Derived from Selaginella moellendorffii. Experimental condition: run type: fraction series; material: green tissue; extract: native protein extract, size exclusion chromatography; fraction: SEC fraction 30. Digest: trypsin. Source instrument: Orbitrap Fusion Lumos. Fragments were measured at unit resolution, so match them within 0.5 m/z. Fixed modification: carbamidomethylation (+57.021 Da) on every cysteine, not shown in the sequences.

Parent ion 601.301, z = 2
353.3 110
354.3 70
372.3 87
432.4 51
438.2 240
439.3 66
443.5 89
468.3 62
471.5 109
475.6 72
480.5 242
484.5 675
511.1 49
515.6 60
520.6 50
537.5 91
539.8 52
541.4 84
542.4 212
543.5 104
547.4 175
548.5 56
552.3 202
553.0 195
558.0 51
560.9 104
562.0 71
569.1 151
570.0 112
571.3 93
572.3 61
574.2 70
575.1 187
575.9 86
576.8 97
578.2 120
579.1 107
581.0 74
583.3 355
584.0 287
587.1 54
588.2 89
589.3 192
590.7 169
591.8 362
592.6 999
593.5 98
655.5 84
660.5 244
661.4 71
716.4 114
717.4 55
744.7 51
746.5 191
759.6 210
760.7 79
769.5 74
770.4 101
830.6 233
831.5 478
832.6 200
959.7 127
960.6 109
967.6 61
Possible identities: {"SFHAVLDNNGK": 0.99}
Modified residues: none | Explained intensity: 35% | Precursor neutral mass: 1200.587 Da
Peak assignments:
353.3 110 none
354.3 70 none
372.3 87 b3
432.4 51 y4
438.2 240 none
439.3 66 none
443.5 89 b4
468.3 62 none
471.5 109 none
475.6 72 none
480.5 242 none
484.5 675 y9²⁺
511.1 49 none
515.6 60 none
520.6 50 none
537.5 91 none
539.8 52 none
541.4 84 none
542.4 212 b5
543.5 104 none
547.4 175 y5
548.5 56 y5 isotope
552.3 202 none
553.0 195 none
558.0 51 y10²⁺
560.9 104 none
562.0 71 none
569.1 151 none
570.0 112 none
571.3 93 none
572.3 61 none
574.2 70 none
575.1 187 none
575.9 86 none
576.8 97 none
578.2 120 none
579.1 107 none
581.0 74 none
583.3 355 none
584.0 287 none
587.1 54 none
588.2 89 none
589.3 192 none
590.7 169 none
591.8 362 none
592.6 999 parent-H2O²⁺
593.5 98 none
655.5 84 b6
660.5 244 y6
661.4 71 y6 isotope
716.4 114 none
717.4 55 none
744.7 51 none
746.5 191 none
759.6 210 y7
760.7 79 y7 isotope
769.5 74 none
770.4 101 none
830.6 233 y8
831.5 478 none
832.6 200 none
959.7 127 none
960.6 109 none
967.6 61 y9